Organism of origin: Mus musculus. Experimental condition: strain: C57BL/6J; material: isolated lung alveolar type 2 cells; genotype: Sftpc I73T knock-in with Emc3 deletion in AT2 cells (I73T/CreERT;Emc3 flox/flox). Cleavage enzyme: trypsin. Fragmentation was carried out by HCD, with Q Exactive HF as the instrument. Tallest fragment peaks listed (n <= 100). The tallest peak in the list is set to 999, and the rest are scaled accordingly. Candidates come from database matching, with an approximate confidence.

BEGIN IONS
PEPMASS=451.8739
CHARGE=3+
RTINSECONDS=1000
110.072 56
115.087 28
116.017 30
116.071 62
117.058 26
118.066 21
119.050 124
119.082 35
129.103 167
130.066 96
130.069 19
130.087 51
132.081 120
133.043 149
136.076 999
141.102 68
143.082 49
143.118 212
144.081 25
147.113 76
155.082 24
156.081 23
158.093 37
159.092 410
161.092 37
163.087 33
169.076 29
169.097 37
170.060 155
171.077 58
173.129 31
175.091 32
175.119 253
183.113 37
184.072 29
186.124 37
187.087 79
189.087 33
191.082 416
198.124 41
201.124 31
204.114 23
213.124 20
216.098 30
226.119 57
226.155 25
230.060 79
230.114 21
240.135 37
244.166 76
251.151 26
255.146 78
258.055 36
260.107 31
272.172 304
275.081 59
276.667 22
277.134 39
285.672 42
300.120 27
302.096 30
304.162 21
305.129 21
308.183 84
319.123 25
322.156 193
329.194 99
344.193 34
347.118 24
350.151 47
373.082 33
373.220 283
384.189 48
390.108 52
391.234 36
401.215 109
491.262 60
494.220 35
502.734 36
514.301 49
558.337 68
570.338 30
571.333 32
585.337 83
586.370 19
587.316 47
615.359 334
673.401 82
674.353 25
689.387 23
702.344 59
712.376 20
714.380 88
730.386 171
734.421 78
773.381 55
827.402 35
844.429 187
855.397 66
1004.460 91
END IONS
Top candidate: YWC(+57.02)NDGK(+57.02)TPR
Estimated confidence: 0.90
Runners-up: -
Mods: carbamidomethylation on C3 and carbamidomethylation on K7; Elemental formula: C58H84N18O18S; Calculated mass: 1352.5932 Da; Intensity explained: 49%; Cleavages seen: 8 of 9; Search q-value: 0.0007
Peak identities: C(cam) immonium (133.043) | Y immonium (136.076) | y1-17 (158.093) | W immonium (159.092) | y1 (175.119) | y2-17 (255.146) | y2 (272.172) | int C(+57.02)N (275.081) | y5^2 (308.183) | int WC(+57.02)-28 (319.123) | a2 (322.156) | int GK(+57.02)T (344.193) | int WC(+57.02) (347.118) | b2 (350.151) | y3 (373.220) | int C(+57.02)ND (390.108) | y8-17^2 (494.220) | y8^2 (502.734) | y4 (558.337) | y5 (615.359) | y6-18 (712.376) | y6 (730.386) | y7-17 (827.402) | y7 (844.429) | y8 (1004.460)